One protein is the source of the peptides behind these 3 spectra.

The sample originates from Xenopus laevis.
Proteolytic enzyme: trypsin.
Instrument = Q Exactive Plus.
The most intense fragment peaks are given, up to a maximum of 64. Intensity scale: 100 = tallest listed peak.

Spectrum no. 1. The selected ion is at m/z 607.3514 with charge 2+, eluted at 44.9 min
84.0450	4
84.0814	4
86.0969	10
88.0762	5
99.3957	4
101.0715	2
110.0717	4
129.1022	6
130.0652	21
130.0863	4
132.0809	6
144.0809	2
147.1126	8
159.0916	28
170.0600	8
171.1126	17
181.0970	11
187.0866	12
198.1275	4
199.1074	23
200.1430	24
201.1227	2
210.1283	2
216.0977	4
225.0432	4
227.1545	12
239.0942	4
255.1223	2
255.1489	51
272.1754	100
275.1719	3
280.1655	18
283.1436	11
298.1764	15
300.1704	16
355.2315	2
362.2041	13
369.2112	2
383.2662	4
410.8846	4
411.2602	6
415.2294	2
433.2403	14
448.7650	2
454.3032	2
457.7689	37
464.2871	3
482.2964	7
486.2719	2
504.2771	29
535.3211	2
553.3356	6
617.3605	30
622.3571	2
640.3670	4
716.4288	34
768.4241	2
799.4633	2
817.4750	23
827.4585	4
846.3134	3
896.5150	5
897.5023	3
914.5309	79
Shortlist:
#1 WLPTVIAASQK [99%]
Fragment ions: 272.18 a2 | 914.53 y9 | 457.77 y9 2+ | 716.43 y7 | 617.36 y6 | 504.28 y5 | 159.09 Imm-W | 817.48 y8 | 199.11 PT internal | 280.17 PTV-H2O internal | 171.11 PT-CO internal | 300.17 b2 | 298.18 PTV internal | 433.24 y4 | 362.20 y3 | 181.10 PT-H2O internal | 86.10 Imm-L/I | 147.11 y1 | 482.30 PTVIA internal | 129.10 y1-H2O | 553.34 PTVIAA internal | 411.26 LPTV internal | 896.52 y9-H2O | 84.05 Imm-Q-NH3 | 216.10 SQ internal | 130.09 y1-NH3 | 84.08 Imm-K-NH3 | 897.50 y9-NH3 | 275.17 y2 | 799.46 y8-H2O | 201.12 TV internal | 486.27 y5-H2O | 448.77 y9-H2O 2+ | 355.23 VIAA internal | 415.23 y4-H2O | 101.07 Imm-Q

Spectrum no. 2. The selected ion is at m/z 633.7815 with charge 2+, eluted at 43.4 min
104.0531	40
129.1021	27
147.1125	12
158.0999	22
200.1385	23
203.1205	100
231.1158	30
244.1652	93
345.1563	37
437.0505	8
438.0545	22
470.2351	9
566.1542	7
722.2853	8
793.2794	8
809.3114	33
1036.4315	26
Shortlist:
#1 MVNLSECMDPK [99%]
Fragment ions: 203.12 a2 | 244.17 y2 | 104.05 Imm-M | 345.16 b3 | 809.31 y7 | 231.12 b2 | 129.10 y1-H2O | 1036.43 y9 | 147.11 y1 | 722.29 y6

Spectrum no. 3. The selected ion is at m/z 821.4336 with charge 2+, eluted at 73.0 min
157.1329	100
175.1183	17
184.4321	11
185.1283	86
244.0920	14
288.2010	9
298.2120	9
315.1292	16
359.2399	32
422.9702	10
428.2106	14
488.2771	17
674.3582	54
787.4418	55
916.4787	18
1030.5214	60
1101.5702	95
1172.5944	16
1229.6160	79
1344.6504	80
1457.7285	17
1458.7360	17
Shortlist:
#1 ALLDGAANEIWEAIR [99%]
Fragment ions: 157.13 a2 | 1101.57 y9 | 185.13 b2 | 1344.65 y12 | 1229.62 y11 | 1030.52 y8 | 787.44 y6 | 674.36 y5 | 359.24 y3 | 916.48 y7 | 175.12 y1 | 1458.74 y13 isotope | 488.28 y4 | 1457.73 y13 | 315.13 ANE internal | 1172.59 y10 | 244.09 NE internal | 428.21 ANEI internal | 298.21 b3 | 288.20 y2

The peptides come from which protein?
Ubiquitin-like modifier-activating enzyme ATG7 (LOC108704011, A0A8J1MYJ6).

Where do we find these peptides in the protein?
ALLDGAANEIWEAIR (110-124), MVNLSECMDPK (322-332), WLPTVIAASQK (488-498).

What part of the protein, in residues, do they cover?
Residue count: 37 covered of 705 total (5%).